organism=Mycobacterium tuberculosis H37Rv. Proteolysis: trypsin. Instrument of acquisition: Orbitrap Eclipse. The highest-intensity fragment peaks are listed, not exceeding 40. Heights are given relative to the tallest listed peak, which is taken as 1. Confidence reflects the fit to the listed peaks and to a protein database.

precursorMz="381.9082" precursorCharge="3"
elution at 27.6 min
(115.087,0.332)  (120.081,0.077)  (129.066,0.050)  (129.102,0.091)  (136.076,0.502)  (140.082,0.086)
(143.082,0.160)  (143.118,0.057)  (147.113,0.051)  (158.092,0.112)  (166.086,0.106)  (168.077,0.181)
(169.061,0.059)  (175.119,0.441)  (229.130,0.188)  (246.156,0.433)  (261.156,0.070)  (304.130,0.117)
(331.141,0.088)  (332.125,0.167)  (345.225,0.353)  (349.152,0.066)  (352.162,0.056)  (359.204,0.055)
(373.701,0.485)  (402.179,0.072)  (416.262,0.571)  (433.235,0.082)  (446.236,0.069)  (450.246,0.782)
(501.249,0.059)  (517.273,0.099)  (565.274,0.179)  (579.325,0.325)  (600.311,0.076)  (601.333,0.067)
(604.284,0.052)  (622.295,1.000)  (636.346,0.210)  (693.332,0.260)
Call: KKEIIVTAGGK
Certainty: highly likely, 90%
Other possibilities: none close
PTMs: none
Chemical formula: C51H94N14O15
Theoretical neutral mass: 1142.7023 Da
Precursor mass error: +0.4 ppm
Matched intensity: 4%
Bond coverage: 4 of 10
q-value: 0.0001
Protein's organism: Mycobacterium tuberculosis
Stretches of unproven order: E3-V6, T7-A8
Assignments: 129.102 -> b2(2+); 147.113 -> y1; 261.156 -> y3; 433.235 -> y5
Likely interfering peptide: AAGDGFAR [z=2] - 143.082 -> b2; 175.119 -> y1; 246.156 -> y2; 450.246 -> y4; 565.274 -> y5; 622.295 -> y6; 693.332 -> y7